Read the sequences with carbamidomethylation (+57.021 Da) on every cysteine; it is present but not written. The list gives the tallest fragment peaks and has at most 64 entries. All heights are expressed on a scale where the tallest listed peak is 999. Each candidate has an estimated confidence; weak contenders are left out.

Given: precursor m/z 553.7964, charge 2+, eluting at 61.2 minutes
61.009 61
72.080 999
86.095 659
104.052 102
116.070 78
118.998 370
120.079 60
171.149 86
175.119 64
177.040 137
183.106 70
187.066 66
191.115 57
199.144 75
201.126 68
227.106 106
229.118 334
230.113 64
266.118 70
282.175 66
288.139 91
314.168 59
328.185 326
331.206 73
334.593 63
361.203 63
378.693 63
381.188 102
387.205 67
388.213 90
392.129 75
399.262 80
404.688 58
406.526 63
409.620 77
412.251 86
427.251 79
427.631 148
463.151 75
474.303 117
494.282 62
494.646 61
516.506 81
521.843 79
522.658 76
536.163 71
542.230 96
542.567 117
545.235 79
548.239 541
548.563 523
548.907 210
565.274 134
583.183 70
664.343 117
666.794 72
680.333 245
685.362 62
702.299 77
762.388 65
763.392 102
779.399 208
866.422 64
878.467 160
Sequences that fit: {"IDVVDALHQP": "near certain"}
Molecular formula: C49H79N13O16
Calculated mass: 1105.5768 Da
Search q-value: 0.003
Order taken from the database: I1-D2, D5-L7, H8-Q9
Fragment annotation: 72.080 -> imm(V); 86.095 -> imm(L/I); 116.070 -> y1; 201.126 -> a2; 229.118 -> b2; 314.168 -> int. DVV; 328.185 -> b3; 381.188 -> y3; 427.251 -> b4; 680.333 -> y6; 779.399 -> y7; 878.467 -> y8

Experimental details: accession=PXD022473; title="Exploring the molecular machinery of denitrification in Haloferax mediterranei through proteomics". The sample under study is from Haloferax mediterranei ATCC 33500. Sample details: strain: R-4 (ATCC 33500); material: membrane fraction (detergent micelles); genotype: wild type; treatment: anaerobic with 50 mM nitrate (denitrifying); time: 6 days anaerobic incubation; medium: 20% salt water with 0.5% yeast extract; extract: Triton X-100 solubilised membrane proteins; method: reversed-phase peptide LC, positive ESI QTOF, Auto MS/MS. The protease here was trypsin. Fragmentation was carried out by CID.